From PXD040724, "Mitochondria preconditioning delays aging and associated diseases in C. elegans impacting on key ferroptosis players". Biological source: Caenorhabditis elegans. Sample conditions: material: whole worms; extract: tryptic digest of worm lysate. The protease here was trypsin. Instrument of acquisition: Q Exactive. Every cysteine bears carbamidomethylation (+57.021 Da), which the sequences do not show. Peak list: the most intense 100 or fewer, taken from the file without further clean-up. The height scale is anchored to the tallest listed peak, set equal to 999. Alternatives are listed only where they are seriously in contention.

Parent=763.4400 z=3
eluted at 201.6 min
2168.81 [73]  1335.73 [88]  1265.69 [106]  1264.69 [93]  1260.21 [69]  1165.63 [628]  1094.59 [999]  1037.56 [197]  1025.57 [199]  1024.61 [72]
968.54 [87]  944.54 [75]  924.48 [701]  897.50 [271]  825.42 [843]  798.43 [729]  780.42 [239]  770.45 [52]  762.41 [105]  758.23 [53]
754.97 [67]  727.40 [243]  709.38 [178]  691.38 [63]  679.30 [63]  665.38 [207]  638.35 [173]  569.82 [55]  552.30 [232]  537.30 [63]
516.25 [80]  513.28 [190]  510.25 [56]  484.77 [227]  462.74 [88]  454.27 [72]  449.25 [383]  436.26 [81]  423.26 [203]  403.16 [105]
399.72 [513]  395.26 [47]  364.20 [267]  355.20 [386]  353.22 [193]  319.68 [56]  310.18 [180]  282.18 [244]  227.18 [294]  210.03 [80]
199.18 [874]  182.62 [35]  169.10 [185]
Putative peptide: IIPAIATTTAAVAGLVCIELYK
Confidence in the match: near certain, 99%
PTMs: only the fixed ones
Chemical formula: C105H178N24O30S
Theoretical neutral mass: 2287.2861 Da
Mass error: +5.3 ppm
From protein: E1 ubiquitin-activating enzyme (uba-1, Q27481)
Peak identities: 169.10 (int PA) | 199.18 (a2) | 227.18 (b2) | 282.18 (int IPA) | 310.18 (y2) | 353.22 (int PAIA) | 395.26 (b4) | 403.16 (int CIE) | 423.26 (y3) | 454.27 (int PAIAT) | 462.74 (y7^2) | 516.25 (int CIEL) | 552.30 (y4) | 665.38 (y5) | 825.42 (y6) | 924.48 (y7) | 1024.61 (b11) | 1037.56 (y8) | 1094.59 (y9) | 1165.63 (y10) | 1264.69 (y11) | 1265.69 (y11 iso1) | 1335.73 (y12)